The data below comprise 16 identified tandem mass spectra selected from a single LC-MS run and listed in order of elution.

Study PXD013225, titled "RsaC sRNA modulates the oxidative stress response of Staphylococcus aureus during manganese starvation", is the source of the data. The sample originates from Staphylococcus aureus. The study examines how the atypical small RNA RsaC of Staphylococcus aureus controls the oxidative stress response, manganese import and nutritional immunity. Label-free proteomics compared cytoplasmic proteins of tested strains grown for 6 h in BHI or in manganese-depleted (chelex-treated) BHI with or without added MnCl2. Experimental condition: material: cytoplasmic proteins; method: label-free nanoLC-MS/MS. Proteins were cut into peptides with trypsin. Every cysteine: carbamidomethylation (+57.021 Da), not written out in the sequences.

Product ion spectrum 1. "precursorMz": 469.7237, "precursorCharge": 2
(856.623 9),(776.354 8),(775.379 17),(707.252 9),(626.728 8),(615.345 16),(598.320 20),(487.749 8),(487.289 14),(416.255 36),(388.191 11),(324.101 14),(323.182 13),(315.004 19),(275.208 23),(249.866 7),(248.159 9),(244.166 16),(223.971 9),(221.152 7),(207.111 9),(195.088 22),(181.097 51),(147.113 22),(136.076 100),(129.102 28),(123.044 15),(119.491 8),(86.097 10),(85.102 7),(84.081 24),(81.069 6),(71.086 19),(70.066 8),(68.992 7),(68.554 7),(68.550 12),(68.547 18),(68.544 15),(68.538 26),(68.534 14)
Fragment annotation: 147.113 is y1 +K | 248.159 is y2 +T | 416.255 is y4 +PA | 487.289 is y5 +A | 615.345 is y6 +Q | 775.379 is y7 +C | 388.191 is y7 2+ | 324.101 is b2 +YC | 129.102 is y1-H2O | 598.320 is y6-NH3 | 70.066 is imm. P | 84.081 is imm. K-NH3 | 136.076 is imm. Y
Possible identities:
1. YCQAPATK, almost certain

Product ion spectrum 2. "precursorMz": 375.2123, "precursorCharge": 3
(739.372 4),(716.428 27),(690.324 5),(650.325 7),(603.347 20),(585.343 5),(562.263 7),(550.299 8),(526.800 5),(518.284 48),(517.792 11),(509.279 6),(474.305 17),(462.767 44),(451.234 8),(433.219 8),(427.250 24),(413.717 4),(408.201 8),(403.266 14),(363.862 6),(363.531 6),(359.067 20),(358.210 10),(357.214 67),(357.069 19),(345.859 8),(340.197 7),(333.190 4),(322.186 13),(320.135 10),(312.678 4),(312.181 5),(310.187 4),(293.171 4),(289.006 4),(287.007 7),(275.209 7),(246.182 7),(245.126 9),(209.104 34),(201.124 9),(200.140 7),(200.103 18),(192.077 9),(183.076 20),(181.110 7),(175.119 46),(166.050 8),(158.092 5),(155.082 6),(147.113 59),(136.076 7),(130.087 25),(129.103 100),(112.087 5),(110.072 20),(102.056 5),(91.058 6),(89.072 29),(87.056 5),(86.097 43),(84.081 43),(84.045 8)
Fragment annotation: 147.113 is y1 +K | 275.209 is y2 +K | 403.266 is y4 +GA | 474.305 is y5 +A | 603.347 is y6 +E | 716.428 is y7 +I | 427.250 is y8 2+ +H | 462.767 is y9 2+ +A | 526.800 is y10 2+ +Q | 200.103 is b2 +AQ | 408.201 is b4 +AH | 650.325 is b6 +IE | 129.103 is y1-H2O | 130.087 is y1-NH3 | 585.343 is y6-H2O | 293.171 is y6-H2O 2+ | 517.792 is y10-H2O 2+ | 518.284 is y10-NH3 2+ | 183.076 is b2-NH3 | 181.110 is int(AH-CO) | 200.140 is int(AK) | 209.104 is int(AH) | 322.186 is int(AHI) | 451.234 is int(AHIE) | 84.045 is imm. E-H2O | 84.081 is imm. K-NH3 | 86.097 is imm. L/I | 102.056 is imm. E | 110.072 is imm. H
Possible identities:
1. AQAHIEAGAKK, almost certain

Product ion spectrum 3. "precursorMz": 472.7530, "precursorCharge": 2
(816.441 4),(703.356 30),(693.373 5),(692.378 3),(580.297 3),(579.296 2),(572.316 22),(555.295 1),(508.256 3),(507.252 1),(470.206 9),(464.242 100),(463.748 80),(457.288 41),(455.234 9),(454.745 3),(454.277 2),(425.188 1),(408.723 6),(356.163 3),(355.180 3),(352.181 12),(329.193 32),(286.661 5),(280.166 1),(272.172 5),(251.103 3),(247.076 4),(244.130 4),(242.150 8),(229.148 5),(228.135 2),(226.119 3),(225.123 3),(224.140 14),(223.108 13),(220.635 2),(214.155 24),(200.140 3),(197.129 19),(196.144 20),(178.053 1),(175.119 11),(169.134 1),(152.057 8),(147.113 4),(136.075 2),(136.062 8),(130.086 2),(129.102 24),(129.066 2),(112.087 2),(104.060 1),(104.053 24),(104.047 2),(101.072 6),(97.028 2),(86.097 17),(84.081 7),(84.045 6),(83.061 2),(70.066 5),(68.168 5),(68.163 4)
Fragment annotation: 175.119 is y1 +R | 272.172 is y2 +P | 329.193 is y3 +G | 457.288 is y4 +K | 229.148 is y4 2+ | 572.316 is y5 +D | 286.661 is y5 2+ | 703.356 is y6 +M | 352.181 is y6 2+ | 816.441 is y7 +L | 408.723 is y7 2+ | 242.150 is b2 +QL | 220.635 is y4-NH3 2+ | 555.295 is y5-NH3 | 224.140 is b2-H2O | 225.123 is b2-NH3 | 355.180 is b3-H2O | 356.163 is b3-NH3 | 470.206 is b4-H2O | 101.072 is a1 | 214.155 is a2 | 463.748 is precursor-H2O 2+ | 464.242 is precursor-NH3 2+ | 244.130 is int(DK) | 247.076 is int(MD) | 70.066 is imm. P | 84.045 is imm. Q-NH3 | 84.081 is imm. K-NH3 | 86.097 is imm. L/I | 104.053 is imm. M | 112.087 is imm. R-NH3
Possible identities:
1. QLMDKGPR, almost certain

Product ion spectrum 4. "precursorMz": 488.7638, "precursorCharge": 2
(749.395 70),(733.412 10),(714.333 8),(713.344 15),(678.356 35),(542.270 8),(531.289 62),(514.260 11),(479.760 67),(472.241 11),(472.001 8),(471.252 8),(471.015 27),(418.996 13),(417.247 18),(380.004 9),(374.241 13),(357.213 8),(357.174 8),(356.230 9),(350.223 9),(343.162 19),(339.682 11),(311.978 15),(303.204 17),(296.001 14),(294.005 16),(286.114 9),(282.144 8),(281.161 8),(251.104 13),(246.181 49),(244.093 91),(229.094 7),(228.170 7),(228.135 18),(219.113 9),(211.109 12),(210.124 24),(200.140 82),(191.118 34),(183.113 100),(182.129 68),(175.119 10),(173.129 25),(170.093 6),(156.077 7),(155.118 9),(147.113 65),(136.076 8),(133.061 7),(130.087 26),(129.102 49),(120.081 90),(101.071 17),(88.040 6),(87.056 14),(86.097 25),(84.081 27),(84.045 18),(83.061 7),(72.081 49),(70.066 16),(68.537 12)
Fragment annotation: 147.113 is y1 +K | 246.181 is y2 +V | 303.204 is y3 +G | 417.247 is y4 +N | 531.289 is y5 +N | 678.356 is y6 +F | 339.682 is y6 2+ | 749.395 is y7 +A | 228.135 is b2 +QV | 129.102 is y1-H2O | 130.087 is y1-NH3 | 228.170 is y2-H2O | 514.260 is y5-NH3 | 210.124 is b2-H2O | 211.109 is b2-NH3 | 281.161 is b3-H2O | 282.144 is b3-NH3 | 542.270 is b5-H2O | 713.344 is b7-H2O | 101.071 is a1 | 200.140 is a2 | 479.760 is precursor-H2O 2+ | 191.118 is int(AF-CO) | 219.113 is int(AF) | 229.094 is int(NN) | 286.114 is int(NNG) | 72.081 is imm. V | 84.045 is imm. Q-NH3 | 84.081 is imm. K-NH3 | 87.056 is imm. N | 120.081 is imm. F
Possible identities:
1. QVAFNNGVK, almost certain

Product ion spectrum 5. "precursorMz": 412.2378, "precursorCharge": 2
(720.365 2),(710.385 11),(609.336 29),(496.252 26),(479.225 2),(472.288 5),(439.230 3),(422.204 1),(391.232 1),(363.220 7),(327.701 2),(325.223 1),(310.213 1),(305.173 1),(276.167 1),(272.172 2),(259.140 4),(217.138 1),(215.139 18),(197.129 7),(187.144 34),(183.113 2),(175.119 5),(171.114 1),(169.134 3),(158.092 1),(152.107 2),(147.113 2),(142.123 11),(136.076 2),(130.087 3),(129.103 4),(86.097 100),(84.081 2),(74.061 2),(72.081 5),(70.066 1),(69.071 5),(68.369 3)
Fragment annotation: 175.119 is y1 +R | 276.167 is y2 +T | 439.230 is y3 +Y | 496.252 is y4 +G | 609.336 is y5 +I | 305.173 is y5 2+ | 710.385 is y6 +T | 215.139 is b2 +IT | 158.092 is y1-NH3 | 259.140 is y2-NH3 | 422.204 is y3-NH3 | 479.225 is y4-NH3 | 197.129 is b2-H2O | 310.213 is b3-H2O | 187.144 is a2 | 171.114 is int(IG) | 74.061 is imm. T | 86.097 is imm. L/I | 136.076 is imm. Y
Possible identities:
1. ITIGYTR, almost certain

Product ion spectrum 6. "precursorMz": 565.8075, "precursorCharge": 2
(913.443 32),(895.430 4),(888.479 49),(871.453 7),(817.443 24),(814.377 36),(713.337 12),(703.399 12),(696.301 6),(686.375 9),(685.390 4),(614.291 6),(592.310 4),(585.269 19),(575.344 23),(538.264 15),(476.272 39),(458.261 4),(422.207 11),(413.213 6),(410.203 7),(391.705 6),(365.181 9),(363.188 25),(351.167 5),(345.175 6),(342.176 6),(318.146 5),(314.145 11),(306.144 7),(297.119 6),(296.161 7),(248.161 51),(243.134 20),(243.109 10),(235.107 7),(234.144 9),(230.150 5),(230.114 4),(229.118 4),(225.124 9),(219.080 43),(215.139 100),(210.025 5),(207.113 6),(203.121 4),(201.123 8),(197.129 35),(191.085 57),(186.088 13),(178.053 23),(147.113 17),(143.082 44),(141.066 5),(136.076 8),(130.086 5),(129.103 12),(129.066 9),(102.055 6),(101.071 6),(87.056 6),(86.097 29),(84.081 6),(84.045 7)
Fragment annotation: 147.113 is y1 +K | 248.161 is y2 +T | 363.188 is y3 +D | 476.272 is y4 +L | 575.344 is y5 +V | 703.399 is y6 +Q | 817.443 is y7 +N | 888.479 is y8 +A | 243.134 is b2 +EI | 129.103 is y1-H2O | 130.086 is y1-NH3 | 230.150 is y2-H2O | 345.175 is y3-H2O | 458.261 is y4-H2O | 685.390 is y6-H2O | 686.375 is y6-NH3 | 871.453 is y8-NH3 | 225.124 is b2-H2O | 296.161 is b3-H2O | 410.203 is b4-H2O | 538.264 is b5-H2O | 102.055 is a1 | 215.139 is a2 | 186.088 is int(AN) | 201.123 is int(LD-CO) | 229.118 is int(LD) | 243.109 is int(NQ) | 314.145 is int(ANQ) | 342.176 is int(NQV) | 413.213 is int(ANQV) | 84.045 is imm. E-H2O | 84.081 is imm. K-NH3 | 86.097 is imm. L/I | 87.056 is imm. N | 101.071 is imm. Q
Possible identities:
1. EIANQVLDTK, almost certain
Likely also present: SMVTQYGMSK, 2+, precursor 566.26. Ions: 219.080 is b2 | 234.144 is y2 | 318.146 is b3 | 422.207 is y4 | 585.269 is y5 | 814.377 is y7 | 913.443 is y8

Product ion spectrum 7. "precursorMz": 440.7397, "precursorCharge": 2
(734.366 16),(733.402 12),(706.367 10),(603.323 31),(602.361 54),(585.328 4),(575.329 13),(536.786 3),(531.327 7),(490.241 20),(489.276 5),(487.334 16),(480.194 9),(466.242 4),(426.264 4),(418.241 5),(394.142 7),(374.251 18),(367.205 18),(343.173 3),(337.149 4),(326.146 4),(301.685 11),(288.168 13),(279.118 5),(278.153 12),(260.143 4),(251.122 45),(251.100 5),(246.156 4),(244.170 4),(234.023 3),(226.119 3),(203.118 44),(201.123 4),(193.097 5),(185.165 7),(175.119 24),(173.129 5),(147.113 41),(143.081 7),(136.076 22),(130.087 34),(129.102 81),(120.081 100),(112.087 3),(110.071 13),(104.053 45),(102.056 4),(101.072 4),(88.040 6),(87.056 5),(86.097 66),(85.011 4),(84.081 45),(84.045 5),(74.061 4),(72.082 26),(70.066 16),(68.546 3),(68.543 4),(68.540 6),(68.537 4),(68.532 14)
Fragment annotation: 175.119 is y1 +R | 246.156 is y2 +A | 374.251 is y3 +K | 487.334 is y4 +I | 244.170 is y4 2+ | 602.361 is y5 +D | 301.685 is y5 2+ | 733.402 is y6 +M | 367.205 is y6 2+ | 279.118 is b2 +FM | 394.142 is b3 +D | 251.122 is a2 | 84.081 is imm. K-NH3 | 86.097 is imm. L/I | 88.040 is imm. D | 104.053 is imm. M | 112.087 is imm. R-NH3 | 120.081 is imm. F
Possible identities:
1. FMDIKAR, almost certain

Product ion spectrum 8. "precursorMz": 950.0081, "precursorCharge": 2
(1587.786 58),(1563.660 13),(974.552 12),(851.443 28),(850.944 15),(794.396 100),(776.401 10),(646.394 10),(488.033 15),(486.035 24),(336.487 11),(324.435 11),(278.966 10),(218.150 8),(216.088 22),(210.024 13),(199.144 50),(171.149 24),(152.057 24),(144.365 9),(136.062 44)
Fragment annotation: 218.150 is y2 +AK | 646.394 is y6 | 1587.786 is y14 | 794.396 is y14 2+ | 850.944 is y15 2+ +I | 199.144 is b2 +VV | 171.149 is a2 | 851.443 is y15 2+ M+1
Possible identities:
1. VVIPEEEETQVKDGKAK, highly likely

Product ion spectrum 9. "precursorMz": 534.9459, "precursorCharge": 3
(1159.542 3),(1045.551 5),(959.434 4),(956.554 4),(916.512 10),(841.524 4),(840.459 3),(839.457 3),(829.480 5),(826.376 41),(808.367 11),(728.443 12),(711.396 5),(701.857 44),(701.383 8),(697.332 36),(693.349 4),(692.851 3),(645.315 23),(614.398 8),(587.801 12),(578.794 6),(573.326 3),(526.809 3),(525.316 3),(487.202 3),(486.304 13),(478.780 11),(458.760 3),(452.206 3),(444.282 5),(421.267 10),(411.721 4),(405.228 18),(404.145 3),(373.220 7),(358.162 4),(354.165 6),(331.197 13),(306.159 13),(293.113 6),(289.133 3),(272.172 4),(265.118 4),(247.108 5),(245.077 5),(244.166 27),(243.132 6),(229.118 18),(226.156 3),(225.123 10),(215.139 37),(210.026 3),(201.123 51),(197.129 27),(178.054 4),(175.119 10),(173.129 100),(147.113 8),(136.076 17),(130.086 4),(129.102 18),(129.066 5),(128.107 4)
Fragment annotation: 147.113 is y1 +K | 244.166 is y2 +P | 331.197 is y3 +S | 444.282 is y4 +I | 573.326 is y5 +E | 701.383 is y6 +Q | 829.480 is y7 +K | 916.512 is y8 +S | 458.760 is y8 2+ | 1045.551 is y9 +E | 587.801 is y10 2+ +E | 645.315 is y11 2+ +D | 701.857 is y12 2+ +L | 201.123 is b2 +SL | 1159.542 is b10 | 129.102 is y1-H2O | 130.086 is y1-NH3 | 226.156 is y2-H2O | 578.794 is y10-H2O 2+ | 692.851 is y12-H2O 2+ | 693.349 is y12-NH3 2+ | 173.129 is a2 | 215.139 is int(EI-CO) | 225.123 is int(EI-H2O) | 229.118 is int(LD) | 243.132 is int(EI) | 245.077 is int(DE) | 358.162 is int(LDE) | 487.202 is int(LDEE)
Possible identities:
1. SLLDEESKQEISPK, almost certain

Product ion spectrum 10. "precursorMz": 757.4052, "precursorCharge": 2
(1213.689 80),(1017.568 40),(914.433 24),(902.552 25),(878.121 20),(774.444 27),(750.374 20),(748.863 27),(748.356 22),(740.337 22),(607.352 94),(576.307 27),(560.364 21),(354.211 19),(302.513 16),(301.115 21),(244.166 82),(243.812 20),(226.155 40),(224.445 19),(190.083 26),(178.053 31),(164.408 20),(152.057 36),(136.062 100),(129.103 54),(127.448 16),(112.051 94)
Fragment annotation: 244.166 is y2 +PK | 576.307 is y5 +GFQ | 774.444 is y7 +VV | 902.552 is y8 +K | 1017.568 is y9 +D | 1213.689 is y11 +PV | 607.352 is y11 2+ | 301.115 is b3 +DGQ | 129.103 is y1-H2O | 226.155 is y2-H2O | 354.211 is y3-H2O
Possible identities:
1. DGQPVDKVVGFQPK, highly likely

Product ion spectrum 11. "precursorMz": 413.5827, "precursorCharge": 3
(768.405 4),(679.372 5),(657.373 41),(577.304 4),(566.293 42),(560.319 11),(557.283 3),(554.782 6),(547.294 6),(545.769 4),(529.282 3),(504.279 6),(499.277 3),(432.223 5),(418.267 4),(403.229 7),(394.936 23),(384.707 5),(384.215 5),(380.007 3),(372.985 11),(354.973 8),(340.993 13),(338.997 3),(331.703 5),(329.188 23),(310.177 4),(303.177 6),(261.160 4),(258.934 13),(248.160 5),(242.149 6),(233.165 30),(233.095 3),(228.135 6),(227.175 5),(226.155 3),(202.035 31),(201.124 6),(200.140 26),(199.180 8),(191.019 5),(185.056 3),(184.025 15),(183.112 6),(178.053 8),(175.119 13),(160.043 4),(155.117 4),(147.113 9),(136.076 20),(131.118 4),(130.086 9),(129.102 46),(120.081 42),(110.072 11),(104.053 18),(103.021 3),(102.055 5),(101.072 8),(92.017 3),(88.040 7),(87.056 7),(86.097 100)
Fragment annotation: 147.113 is y1 +K | 560.319 is y5 | 657.373 is y6 +P | 329.188 is y6 2+ | 228.135 is b2 +NL | 129.102 is y1-H2O | 130.086 is y1-NH3 | 768.405 is y7-NH3 | 384.707 is y7-NH3 2+ | 87.056 is a1 | 200.140 is a2 | 86.097 is imm. L/I | 101.072 is imm. Q | 104.053 is imm. M
Possible identities:
1. NLLLQPPMKGK, highly likely

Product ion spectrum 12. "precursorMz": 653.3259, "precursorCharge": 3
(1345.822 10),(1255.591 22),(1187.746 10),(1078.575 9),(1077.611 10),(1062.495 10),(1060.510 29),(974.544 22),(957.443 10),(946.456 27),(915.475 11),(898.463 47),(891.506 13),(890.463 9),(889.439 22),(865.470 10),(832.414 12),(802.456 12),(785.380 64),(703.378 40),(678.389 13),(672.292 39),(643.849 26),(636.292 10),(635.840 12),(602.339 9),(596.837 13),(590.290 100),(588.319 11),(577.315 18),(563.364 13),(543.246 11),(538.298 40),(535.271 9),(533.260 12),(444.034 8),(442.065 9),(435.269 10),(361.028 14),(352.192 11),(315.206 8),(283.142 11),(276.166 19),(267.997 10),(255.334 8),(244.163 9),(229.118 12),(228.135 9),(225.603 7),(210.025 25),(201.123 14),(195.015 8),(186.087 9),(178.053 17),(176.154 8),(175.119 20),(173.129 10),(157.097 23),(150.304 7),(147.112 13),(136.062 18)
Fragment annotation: 175.119 is y1 +R | 276.166 is y2 +T | 533.260 is y4 +QE | 590.290 is y5 +G | 703.378 is y6 +I | 352.192 is y6 2+ | 832.414 is y7 +E | 889.439 is y8 +G | 946.456 is y9 +G | 1060.510 is y10 +N | 643.849 is y12 2+ +LL | 543.246 is b4 | 672.292 is b5 +E | 785.380 is b6 +L | 898.463 is b7 +L | 535.271 is b9 2+ +NG | 1255.591 is b11 +GE | 186.087 is int(GQ) | 228.135 is int(LN)
Possible identities:
1. RQEEELLNGGEIGQETR, almost certain

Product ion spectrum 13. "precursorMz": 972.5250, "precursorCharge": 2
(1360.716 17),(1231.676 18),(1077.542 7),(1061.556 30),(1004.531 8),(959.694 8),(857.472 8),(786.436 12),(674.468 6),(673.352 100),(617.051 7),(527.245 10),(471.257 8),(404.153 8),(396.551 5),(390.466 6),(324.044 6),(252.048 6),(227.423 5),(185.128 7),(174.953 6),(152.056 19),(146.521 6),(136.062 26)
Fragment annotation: 673.352 is y6 | 786.436 is y7 +I | 857.472 is y8 +A | 1004.531 is y9 +F | 1061.556 is y10 +G | 1231.676 is y12 +GI | 1360.716 is y13 +E | 185.128 is b2 +IA | 471.257 is y4-H2O | 527.245 is int(PSNEV)
Possible identities:
1. IAATQVEGIGFAIPSNEVK, highly likely

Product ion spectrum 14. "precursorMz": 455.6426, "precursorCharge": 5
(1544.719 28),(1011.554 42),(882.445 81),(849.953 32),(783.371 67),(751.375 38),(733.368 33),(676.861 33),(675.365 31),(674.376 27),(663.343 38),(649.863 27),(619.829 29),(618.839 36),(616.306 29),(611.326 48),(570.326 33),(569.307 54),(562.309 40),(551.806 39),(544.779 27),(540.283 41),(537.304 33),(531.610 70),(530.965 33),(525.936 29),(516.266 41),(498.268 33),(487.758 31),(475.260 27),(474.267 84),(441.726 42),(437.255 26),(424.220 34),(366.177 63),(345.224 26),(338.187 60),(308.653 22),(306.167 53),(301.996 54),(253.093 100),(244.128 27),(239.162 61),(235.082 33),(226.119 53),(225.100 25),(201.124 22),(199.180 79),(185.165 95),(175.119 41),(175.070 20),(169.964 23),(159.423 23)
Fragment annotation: 175.119 is y1 +R | 345.224 is y3 +AV | 474.267 is y4 +E | 611.326 is y5 +H | 306.167 is y5 2+ | 783.371 is y7 +GD | 882.445 is y8 +V | 441.726 is y8 2+ | 498.268 is y9 2+ +L | 619.829 is y11 2+ +DK | 663.343 is y12 2+ +S | 475.260 is b10 2+ | 185.165 is a2 | 226.119 is int(GSV-H2O) | 244.128 is int(GSV) | 366.177 is int(IDH)
Possible identities:
1. VIDHIGAGSVSDKLVGDHEAVR, highly likely

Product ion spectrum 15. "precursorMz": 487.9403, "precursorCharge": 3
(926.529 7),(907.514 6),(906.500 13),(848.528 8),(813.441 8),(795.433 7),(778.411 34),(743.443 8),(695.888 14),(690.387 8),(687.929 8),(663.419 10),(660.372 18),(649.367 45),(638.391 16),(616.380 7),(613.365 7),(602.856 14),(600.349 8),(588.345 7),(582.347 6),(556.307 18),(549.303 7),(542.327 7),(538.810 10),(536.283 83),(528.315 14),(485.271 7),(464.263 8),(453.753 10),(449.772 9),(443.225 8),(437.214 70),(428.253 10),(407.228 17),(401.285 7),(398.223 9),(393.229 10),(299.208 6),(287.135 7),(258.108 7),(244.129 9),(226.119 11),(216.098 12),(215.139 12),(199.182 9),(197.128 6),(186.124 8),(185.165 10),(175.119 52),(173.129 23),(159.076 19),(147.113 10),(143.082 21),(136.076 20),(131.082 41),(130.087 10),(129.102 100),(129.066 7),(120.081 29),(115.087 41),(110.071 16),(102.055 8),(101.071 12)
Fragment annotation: 175.119 is y1 +R | 437.214 is y3 +FD | 536.283 is y4 +V | 649.367 is y5 +I | 778.411 is y6 +E | 906.500 is y7 +K | 453.753 is y7 2+ | 538.810 is y9 2+ +GI | 602.856 is y10 2+ +K | 660.372 is y11 2+ +D | 695.888 is y12 2+ +A | 464.263 is y12 3+ | 143.082 is b2 +AA | 258.108 is b3 +D | 443.225 is b5 +KG | 556.307 is b6 +I | 813.441 is b8 +KE | 407.228 is b8 2+ | 926.529 is b9 +I | 795.433 is b8-H2O | 398.223 is b8-H2O 2+ | 115.087 is a2 | 528.315 is a6 | 186.124 is int(KG) | 244.129 is int(DK) | 299.208 is int(KGI) | 428.253 is int(GIKE) | 102.055 is imm. E | 120.081 is imm. F
Possible identities:
1. AADKGIKEIVFDR, almost certain

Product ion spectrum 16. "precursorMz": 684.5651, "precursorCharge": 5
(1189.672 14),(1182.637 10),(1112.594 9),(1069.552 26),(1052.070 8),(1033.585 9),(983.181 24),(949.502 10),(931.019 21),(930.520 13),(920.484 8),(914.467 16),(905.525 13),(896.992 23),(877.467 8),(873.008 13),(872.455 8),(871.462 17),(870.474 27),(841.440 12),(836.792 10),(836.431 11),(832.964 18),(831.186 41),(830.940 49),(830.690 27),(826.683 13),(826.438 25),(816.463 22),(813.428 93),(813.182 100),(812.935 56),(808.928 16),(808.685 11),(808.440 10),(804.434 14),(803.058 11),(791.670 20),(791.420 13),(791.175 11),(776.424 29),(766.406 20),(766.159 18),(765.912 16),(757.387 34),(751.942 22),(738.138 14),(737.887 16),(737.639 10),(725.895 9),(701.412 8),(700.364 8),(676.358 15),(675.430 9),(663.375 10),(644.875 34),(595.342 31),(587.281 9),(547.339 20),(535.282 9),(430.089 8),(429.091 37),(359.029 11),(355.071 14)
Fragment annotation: 547.339 is y4 | 675.430 is y5 +K | 905.525 is y7 +TE | 1033.585 is y8 +Q | 1189.672 is y10 +GV | 595.342 is y10 2+ | 644.875 is y11 2+ +V | 701.412 is y12 2+ +I | 751.942 is y13 2+ +T | 816.463 is y14 2+ +E | 873.008 is y15 2+ +L | 930.520 is y16 2+ +D | 663.375 is y17 3+ +K | 1052.070 is y18 2+ +D | 920.484 is y24 3+ | 949.502 is y25 3+ +S | 983.181 is y26 3+ +T | 872.455 is b25 3+ | 931.019 is y16 2+ M+1
Possible identities:
1. VASTITSHDAGYLDKDLETIVGVQTEKPFKR, almost certain